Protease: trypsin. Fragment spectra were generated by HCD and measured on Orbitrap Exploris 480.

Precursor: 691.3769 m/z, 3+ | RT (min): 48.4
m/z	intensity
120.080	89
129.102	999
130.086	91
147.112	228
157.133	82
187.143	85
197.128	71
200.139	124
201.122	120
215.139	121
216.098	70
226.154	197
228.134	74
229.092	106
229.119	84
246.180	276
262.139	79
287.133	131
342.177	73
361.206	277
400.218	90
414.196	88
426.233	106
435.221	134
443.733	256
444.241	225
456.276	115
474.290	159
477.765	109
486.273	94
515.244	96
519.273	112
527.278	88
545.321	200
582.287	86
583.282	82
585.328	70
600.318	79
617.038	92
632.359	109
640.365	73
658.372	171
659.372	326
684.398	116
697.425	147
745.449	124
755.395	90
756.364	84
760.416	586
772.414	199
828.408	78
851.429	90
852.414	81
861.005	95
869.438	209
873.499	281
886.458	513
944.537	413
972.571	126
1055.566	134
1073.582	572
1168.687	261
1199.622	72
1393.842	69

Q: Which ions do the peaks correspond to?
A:
  147.112 y1 +K
  246.180 y2 +V
  361.206 y3 +D
  474.290 y4 +I
  545.321 y5 +A
  659.372 y6 +N
  760.416 y7 +T
  873.499 y8 +L
  944.537 y9 +A
  1073.582 y10 +E
  444.241 b4
  658.372 b6 +TL
  772.414 b7 +N
  886.458 b8 +N
  443.733 b8²⁺
  1199.622 b11 +IEA
  600.318 b11²⁺
  129.102 y1-H2O
  130.086 y1-NH3
  456.276 y4-H2O
  1055.566 y10-H2O
  585.328 y11-NH3²⁺
  426.233 b4-H2O
  527.278 b5-H2O
  640.365 b6-H2O
  755.395 b7-NH3
  869.438 b8-NH3
  435.221 b8-NH3²⁺
  187.143 int LT-CO
  197.128 int LT-H2O
  200.139 int LN-CO
  201.122 int ID-CO
  215.139 int LT
  216.098 int TN
  228.134 int LN
  229.092 int NN
  229.119 int ID
  287.133 int TNA
  342.177 int LNN
  400.218 int ALTN
  414.196 int NAID

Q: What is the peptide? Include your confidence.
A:
  SDKLTLNNIEALTNAIDVK	99%